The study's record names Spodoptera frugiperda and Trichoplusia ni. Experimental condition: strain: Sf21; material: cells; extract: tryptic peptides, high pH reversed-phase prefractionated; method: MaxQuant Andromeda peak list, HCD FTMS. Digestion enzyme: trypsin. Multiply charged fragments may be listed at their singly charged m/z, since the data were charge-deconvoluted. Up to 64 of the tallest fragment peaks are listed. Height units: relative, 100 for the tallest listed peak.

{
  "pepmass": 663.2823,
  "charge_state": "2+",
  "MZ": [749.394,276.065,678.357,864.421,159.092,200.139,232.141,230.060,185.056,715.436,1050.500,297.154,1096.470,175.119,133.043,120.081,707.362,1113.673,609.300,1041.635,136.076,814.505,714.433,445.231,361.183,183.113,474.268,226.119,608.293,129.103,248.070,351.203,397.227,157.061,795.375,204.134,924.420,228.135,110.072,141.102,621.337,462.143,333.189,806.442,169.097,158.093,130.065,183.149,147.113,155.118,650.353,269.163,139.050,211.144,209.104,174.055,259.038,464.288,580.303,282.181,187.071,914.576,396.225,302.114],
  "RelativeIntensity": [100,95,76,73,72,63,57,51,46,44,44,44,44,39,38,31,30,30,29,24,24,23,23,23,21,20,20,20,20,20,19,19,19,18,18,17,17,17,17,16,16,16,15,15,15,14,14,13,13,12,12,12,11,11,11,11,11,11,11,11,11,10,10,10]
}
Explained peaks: 175.119 = y1 +R, 232.141 = y2 +G, 361.183 = y3 +E, 474.268 = y4 +I, 621.337 = y5 +F, 678.357 = y6 +G, 749.394 = y7 +A, 864.421 = y8 +D, 1050.500 = y9 +W, 276.065 = b2 +C[+57.0215]D, 462.143 = b3 +W, 158.093 = y1-NH3, 133.043 = a1, 248.070 = a2, 187.071 = int. DA, 302.114 = int. DW, 120.081 = imm. F, 159.092 = imm. W
Putative peptide: C[+57.0215]DWDAGFIEGR
Confidence in the match: very high
Could also be: -
PTMs: carbamidomethylation on C1 | Formula: C57H80N16O19S | Backbone bonds with an ion: 9 of 10 | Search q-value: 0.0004 | Neutral mass: 1324.550 Da | Order taken from the database: C1-D2